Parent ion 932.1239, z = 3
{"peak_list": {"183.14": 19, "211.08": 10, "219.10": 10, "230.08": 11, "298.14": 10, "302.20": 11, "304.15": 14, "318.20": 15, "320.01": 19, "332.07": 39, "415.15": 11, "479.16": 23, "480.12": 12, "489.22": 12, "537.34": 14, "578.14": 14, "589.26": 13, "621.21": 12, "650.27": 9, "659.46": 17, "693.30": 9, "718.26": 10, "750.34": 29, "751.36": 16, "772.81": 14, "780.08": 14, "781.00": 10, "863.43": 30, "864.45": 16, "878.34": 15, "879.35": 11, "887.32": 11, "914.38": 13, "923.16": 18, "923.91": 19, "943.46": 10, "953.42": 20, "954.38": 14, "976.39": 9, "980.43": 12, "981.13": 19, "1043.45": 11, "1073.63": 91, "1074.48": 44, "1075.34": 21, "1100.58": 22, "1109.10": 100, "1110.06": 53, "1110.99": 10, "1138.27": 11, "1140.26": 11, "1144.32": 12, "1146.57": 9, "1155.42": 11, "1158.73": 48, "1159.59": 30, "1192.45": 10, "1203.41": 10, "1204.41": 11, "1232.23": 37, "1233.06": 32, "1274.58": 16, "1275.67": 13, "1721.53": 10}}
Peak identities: 219.10 b2, 304.15 y2, 332.07 b3, 479.16 b4, 537.34 y9++, 578.14 b5, 621.21 a6, 693.30 y5, 750.34 y6, 751.36 y6 iso1, 772.81 y21+++, 863.43 y7, 864.45 y7 iso1, 923.16 y17++, 976.39 y8, 980.43 y18++, 1073.63 y9 or y19++, 1109.10 y20++, 1158.73 y21++, 1203.41 b10, 1232.23 y22++, 1274.58 y12, 1275.67 y12 iso1, 1721.53 b16
Call: DCIFVAWDRPDSDGGSPIIGYLIER
Probability: 99%
PTMs: none; Calculated mass: 2793.3432 Da; Cleavages seen: 14 of 24; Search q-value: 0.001; Organism: Homo sapiens; Neutral mass: 2793.350 Da; Stretches of unproven order: D1-C2, A6-W7, R9-P10, D11-D13, G14-S16, Y21-I23, E24-R25

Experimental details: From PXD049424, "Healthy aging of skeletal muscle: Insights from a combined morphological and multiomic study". The sample was sourced from Homo sapiens. Label-free proteomic profiling of healthy human skeletal muscle biopsies from two groups, to describe molecular differences in muscle under physiological conditions. The proteomes of the two groups were compared as part of a combined morphological, transcriptomic and proteomic study. Conditions of this sample: material: skeletal muscle biopsy; clinical group: healthy (no neuromuscular disorder); extract: whole tissue protein lysate, tryptic digest. Digestion enzyme: trypsin. Setup: Orbitrap Fusion Lumos, HCD. Fragment masses are of low resolution, good to about 0.5 m/z.